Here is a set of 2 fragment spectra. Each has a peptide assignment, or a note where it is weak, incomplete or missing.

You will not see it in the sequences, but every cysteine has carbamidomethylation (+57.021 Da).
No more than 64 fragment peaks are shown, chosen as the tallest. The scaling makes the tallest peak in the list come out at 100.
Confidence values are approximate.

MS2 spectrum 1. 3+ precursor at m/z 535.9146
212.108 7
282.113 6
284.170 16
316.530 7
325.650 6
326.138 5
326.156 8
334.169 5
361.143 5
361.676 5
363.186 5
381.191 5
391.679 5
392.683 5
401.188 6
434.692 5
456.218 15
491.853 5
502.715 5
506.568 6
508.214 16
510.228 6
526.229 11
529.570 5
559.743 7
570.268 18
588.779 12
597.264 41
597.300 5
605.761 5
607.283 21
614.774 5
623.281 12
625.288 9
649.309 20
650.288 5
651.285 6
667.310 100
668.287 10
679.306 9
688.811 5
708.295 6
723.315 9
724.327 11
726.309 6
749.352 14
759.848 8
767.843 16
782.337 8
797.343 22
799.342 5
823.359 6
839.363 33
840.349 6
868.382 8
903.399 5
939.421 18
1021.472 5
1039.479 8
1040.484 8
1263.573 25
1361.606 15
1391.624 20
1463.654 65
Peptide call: AAAESHTVGDPNGN[Deamidated]HK - moderate, 80% / AAAESHTVGDPN[Deamidated]GNHK - very weak, 15%
Precursor neutral mass: 1604.722 Da
Explained peaks (top candidate): 284.170 -> y2, 325.650 -> b7-H2O^2, 391.679 -> y7^2, 456.218 -> y4, 570.268 -> y5, 588.779 -> y11^2, 623.281 -> y12-H2O^2, 650.288 -> b7-H2O, 667.310 -> y6, 668.287 -> b7, 723.315 -> y14-H2O^2, 749.352 -> b8-H2O, 767.843 -> y15^2, 782.337 -> y7, 839.363 -> y8, 939.421 -> b10, 1021.472 -> y10-H2O, 1039.479 -> y10, 1040.484 -> y10 iso1, 1263.573 -> y12, 1463.654 -> y14

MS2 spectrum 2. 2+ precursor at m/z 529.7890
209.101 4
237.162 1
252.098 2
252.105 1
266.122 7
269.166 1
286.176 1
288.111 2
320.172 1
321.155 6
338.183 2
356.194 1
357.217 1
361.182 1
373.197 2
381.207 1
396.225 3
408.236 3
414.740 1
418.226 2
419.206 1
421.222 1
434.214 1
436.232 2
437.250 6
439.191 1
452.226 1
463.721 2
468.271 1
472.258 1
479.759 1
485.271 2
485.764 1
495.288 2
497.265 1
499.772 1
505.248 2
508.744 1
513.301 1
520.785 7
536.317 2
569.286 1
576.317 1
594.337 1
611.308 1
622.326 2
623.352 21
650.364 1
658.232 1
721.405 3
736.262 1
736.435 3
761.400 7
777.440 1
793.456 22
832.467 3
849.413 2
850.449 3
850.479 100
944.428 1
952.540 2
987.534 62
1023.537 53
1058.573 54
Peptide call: AHGGISVVYR - weak, 50% / AHGGLSVVYR - weak, 50%
Precursor neutral mass: 1057.563 Da
Explained peaks (top candidate): 209.101 -> b2, 266.122 -> b3, 286.176 -> SVV internal, 320.172 -> y2-H2O, 321.155 -> y2-NH3, 338.183 -> y2, 408.236 -> a5, 418.226 -> b5-H2O, 436.232 -> b5, 437.250 -> y3, 485.271 -> y9-H2O^2, 485.764 -> y9-NH3^2, 505.248 -> b6-H2O, 520.785 -> precursor-H2O^2, 536.317 -> y4, 594.337 -> a7, 622.326 -> b7, 623.352 -> y5, 721.405 -> b8, 736.435 -> y6, 793.456 -> y7, 832.467 -> y8-H2O, 850.479 -> y8, 987.534 -> y9, 1058.573 -> precursor

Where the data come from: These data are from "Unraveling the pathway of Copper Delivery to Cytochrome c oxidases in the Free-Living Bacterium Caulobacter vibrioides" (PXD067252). The sample originates from Caulobacter vibrioides NA1000. Experimental condition: strain: NA1000; material: whole cells. Peptides were produced with trypsin as the protease. Data were collected on timsTOF Pro.